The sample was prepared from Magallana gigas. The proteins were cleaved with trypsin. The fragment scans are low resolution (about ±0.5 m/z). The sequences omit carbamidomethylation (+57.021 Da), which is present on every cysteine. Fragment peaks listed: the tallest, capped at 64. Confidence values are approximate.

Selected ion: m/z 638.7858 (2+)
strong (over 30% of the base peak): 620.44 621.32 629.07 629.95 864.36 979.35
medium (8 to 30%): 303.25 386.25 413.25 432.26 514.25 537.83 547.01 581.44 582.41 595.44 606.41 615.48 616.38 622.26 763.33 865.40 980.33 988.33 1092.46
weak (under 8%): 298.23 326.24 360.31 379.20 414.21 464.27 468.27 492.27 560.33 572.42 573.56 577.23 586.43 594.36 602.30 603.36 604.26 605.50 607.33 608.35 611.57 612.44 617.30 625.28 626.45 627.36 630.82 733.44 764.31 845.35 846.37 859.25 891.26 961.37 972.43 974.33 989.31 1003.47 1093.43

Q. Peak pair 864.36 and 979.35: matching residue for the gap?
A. The two peaks differ by 114.99; this matches aspartate (D), residue mass 115.03.

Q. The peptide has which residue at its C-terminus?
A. It is arginine (R).

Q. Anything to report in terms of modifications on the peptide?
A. No, there is none to report.

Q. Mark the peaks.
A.
298.23 → b3
303.25 → y2
413.25 → b4
432.26 → y3
514.25 → b5
537.83 → y9-H2O^2+
547.01 → y9^2+
595.44 → y10^2+
625.28 → b6-H2O
629.95 → parent-H2O^2+
763.33 → y6
764.31 → y6 iso1
845.35 → b8
864.36 → y7
865.40 → y7 iso1
961.37 → y8-H2O
974.33 → b9
979.35 → y8
980.33 → y8 iso1
1092.46 → y9
1093.43 → y9 iso1

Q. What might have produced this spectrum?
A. SPLDTESDEQR
Confidence: very strong

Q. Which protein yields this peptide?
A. glutathione transferase (A0A8W8M0E9), residues 199 to 209; number of other genes with the same peptide: 6.